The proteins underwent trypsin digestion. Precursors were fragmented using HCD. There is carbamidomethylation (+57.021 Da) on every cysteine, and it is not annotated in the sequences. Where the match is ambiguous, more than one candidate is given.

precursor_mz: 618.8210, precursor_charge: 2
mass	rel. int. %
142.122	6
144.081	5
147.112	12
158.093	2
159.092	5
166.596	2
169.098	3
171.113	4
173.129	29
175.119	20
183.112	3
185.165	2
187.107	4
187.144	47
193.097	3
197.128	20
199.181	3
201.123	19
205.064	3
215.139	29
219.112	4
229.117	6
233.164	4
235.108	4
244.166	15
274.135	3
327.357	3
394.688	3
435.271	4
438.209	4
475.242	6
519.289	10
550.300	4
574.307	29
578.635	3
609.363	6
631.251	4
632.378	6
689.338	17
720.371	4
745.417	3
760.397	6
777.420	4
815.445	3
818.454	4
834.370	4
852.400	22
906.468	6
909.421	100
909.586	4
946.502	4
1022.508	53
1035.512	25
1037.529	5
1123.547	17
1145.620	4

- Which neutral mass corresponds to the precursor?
  Result 1235.627 Da; calc: (m/z − 1.00728) × 2.

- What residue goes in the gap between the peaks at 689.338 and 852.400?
  Here the gap is 163.062, a match for tyrosine (Y) with its residue mass of 163.063.

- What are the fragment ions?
  175.12 = y1, 475.24 = y3, 574.31 = y4, 689.34 = y5, 852.40 = y6, 909.42 = y7, 1022.51 = y8, 1123.55 = y9, 215.14 = b2, 158.09 = y1-NH3, 197.13 = b2-H2O, 187.14 = a2, 171.11 = internal-IG, 159.09 = immonium W

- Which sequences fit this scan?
  ITIGYDVNWR (99%)

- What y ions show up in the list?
  y1, y3, y4, y5, y6, y7, y8 and y9.

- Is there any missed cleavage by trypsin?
  Missed sites: 0.